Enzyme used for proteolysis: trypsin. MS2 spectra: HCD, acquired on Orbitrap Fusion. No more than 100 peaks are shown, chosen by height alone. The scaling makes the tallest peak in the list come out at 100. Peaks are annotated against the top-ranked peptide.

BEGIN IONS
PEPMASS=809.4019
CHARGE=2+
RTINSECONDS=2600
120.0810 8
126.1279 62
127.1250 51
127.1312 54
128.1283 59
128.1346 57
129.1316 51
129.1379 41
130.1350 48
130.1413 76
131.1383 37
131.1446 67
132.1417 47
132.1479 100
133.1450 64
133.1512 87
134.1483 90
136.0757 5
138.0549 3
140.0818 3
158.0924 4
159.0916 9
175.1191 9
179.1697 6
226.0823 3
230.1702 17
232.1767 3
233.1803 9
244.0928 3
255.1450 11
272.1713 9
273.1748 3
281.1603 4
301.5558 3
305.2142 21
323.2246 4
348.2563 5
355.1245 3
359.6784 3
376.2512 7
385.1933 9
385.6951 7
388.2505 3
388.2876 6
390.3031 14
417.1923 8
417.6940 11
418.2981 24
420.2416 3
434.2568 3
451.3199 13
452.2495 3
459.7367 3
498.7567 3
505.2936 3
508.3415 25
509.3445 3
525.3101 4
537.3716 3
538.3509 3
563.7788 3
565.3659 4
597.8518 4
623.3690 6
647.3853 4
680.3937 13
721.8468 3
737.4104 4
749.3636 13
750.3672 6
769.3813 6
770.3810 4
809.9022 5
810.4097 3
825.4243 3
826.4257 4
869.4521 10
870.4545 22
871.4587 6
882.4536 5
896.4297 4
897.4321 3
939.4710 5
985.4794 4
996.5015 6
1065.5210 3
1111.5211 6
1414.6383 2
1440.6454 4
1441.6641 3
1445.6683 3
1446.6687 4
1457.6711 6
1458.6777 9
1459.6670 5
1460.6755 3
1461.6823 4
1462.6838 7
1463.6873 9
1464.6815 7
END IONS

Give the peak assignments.
132.1479  reporter ion
134.1483  reporter ion
133.1512  reporter ion
130.1413  reporter ion
131.1446  reporter ion
133.1450  reporter ion
126.1279  reporter ion
128.1283  reporter ion
128.1346  reporter ion
127.1312  reporter ion
129.1316  reporter ion
127.1250  reporter ion
130.1350  reporter ion
132.1417  reporter ion
129.1379  reporter ion
131.1383  reporter ion
305.2142  cleaved tag
749.3636  b4
255.1450  y2-NH3
869.4521  y7
175.1191  y1
272.1713  y2
120.0810  imm F
376.2512  b1
750.3672  b4 isotope
348.2563  a1
136.0757  imm Y
896.4297  b5
158.0924  y1-NH3
505.2936  b2
897.4321  b5 isotope
273.1748  y2 isotope

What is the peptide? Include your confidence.
(+304.21)-AEEDFVSYTPR, probability 0.90